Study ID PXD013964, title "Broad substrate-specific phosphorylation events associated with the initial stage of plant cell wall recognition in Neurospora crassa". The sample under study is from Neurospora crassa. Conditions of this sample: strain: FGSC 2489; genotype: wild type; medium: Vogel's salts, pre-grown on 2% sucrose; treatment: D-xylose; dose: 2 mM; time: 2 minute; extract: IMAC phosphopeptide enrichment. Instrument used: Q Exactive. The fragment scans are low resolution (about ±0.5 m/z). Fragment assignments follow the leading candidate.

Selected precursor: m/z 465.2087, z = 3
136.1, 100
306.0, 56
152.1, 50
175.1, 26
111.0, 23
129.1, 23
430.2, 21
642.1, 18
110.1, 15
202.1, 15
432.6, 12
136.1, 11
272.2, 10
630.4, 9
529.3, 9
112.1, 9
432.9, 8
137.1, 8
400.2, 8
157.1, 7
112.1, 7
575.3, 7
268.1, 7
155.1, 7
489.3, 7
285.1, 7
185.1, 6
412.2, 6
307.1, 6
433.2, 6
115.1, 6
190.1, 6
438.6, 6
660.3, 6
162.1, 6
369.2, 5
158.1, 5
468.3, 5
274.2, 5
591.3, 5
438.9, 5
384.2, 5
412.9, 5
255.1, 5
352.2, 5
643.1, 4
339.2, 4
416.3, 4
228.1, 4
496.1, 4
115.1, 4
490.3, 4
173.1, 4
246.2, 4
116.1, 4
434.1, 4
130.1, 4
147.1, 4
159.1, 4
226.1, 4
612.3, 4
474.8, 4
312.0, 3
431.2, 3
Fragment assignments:
| m/z | ion |
|---|---|
| 175.1 | y(1)+ |
| 272.2 | y(2)+ |
| 369.2 | y(3)+ |
| 529.3 | y(4)+ |
| 642.1 | y(5)+ |
| 432.6 | precursor-H3PO4+++ |
| 643.1 | y(5)+ isotope |
Likeliest peptide: DISTT(+79.97)GPLC(+57.02)PPR
Probability correct: 50%
Not ruled out: DIS(+79.97)TTGPLC(+57.02)PPR (35%); DIST(+79.97)TGPLC(+57.02)PPR (10%)
Same sequence; the site is what is uncertain.